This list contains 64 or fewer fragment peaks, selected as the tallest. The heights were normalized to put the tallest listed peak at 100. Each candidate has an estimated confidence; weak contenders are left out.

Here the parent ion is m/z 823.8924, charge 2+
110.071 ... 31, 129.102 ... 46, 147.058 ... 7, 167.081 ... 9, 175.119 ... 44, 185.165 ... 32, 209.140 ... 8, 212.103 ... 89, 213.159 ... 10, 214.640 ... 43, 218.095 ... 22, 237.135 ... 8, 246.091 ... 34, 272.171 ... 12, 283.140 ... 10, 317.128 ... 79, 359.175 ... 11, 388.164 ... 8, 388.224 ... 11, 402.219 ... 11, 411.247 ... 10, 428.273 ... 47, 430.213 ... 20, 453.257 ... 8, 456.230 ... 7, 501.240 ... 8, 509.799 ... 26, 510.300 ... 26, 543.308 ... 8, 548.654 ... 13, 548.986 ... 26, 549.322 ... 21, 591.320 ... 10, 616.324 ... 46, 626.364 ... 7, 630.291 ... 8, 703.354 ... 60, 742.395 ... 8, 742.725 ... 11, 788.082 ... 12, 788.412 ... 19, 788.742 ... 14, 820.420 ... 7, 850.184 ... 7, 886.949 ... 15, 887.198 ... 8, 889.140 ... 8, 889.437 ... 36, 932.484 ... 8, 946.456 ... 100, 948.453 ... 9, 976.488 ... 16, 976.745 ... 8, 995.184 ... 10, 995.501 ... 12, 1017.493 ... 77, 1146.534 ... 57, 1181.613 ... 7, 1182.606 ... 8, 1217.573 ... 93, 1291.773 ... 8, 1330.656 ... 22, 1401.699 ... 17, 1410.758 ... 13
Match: AC(pam)AIAEAGWSPMNVR
Conf.: moderate, 75%
Runners-up: other [very weak, 25%]
Neutral mass: 1645.770 Da
Marked peaks:
110.071 ... 31 <unassigned>, 129.102 ... 46 <unassigned>, 147.058 ... 7 <unassigned>, 167.081 ... 9 <unassigned>, 175.119 ... 44 <y1>, 185.165 ... 32 <unassigned>, 209.140 ... 8 <unassigned>, 212.103 ... 89 <unassigned>, 213.159 ... 10 <unassigned>, 214.640 ... 43 <unassigned>, 218.095 ... 22 <a2>, 237.135 ... 8 <unassigned>, 246.091 ... 34 <b2>, 272.171 ... 12 <unassigned>, 283.140 ... 10 <unassigned>, 317.128 ... 79 <b3>, 359.175 ... 11 <internal C(pam)AI>, 388.164 ... 8 <unassigned>, 388.224 ... 11 <unassigned>, 402.219 ... 11 <a4>, 411.247 ... 10 <unassigned>, 428.273 ... 47 <unassigned>, 430.213 ... 20 <b4>, 453.257 ... 8 <unassigned>, 456.230 ... 7 <unassigned>, 501.240 ... 8 <unassigned>, 509.799 ... 26 <unassigned>, 510.300 ... 26 <unassigned>, 543.308 ... 8 <unassigned>, 548.654 ... 13 <unassigned>, 548.986 ... 26 <unassigned>, 549.322 ... 21 <unassigned>, 591.320 ... 10 <unassigned>, 616.324 ... 46 <y5>, 626.364 ... 7 <unassigned>, 630.291 ... 8 <b6>, 703.354 ... 60 <y6>, 742.395 ... 8 <unassigned>, 742.725 ... 11 <unassigned>, 788.082 ... 12 <unassigned>, 788.412 ... 19 <unassigned>, 788.742 ... 14 <unassigned>, 820.420 ... 7 <unassigned>, 850.184 ... 7 <unassigned>, 886.949 ... 15 <unassigned>, 887.198 ... 8 <unassigned>, 889.140 ... 8 <unassigned>, 889.437 ... 36 <y7>, 932.484 ... 8 <unassigned>, 946.456 ... 100 <y8>, 948.453 ... 9 <unassigned>, 976.488 ... 16 <unassigned>, 976.745 ... 8 <unassigned>, 995.184 ... 10 <unassigned>, 995.501 ... 12 <unassigned>, 1017.493 ... 77 <y9>, 1146.534 ... 57 <y10>, 1181.613 ... 7 <unassigned>, 1182.606 ... 8 <unassigned>, 1217.573 ... 93 <y11>, 1291.773 ... 8 <unassigned>, 1330.656 ... 22 <y12>, 1401.699 ... 17 <y13>, 1410.758 ... 13 <unassigned>

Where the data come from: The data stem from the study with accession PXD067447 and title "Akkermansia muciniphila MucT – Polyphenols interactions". Sample species: Akkermansia muciniphila ATCC BAA-835. Sample conditions: strain: MucT (ATCC BAA-835); material: cells; medium: basal medium; treatment: vehicle control; time: 21 h. Peptides were generated by digestion with trypsin. Instrument: Orbitrap Exploris 480 (fragmentation by HCD).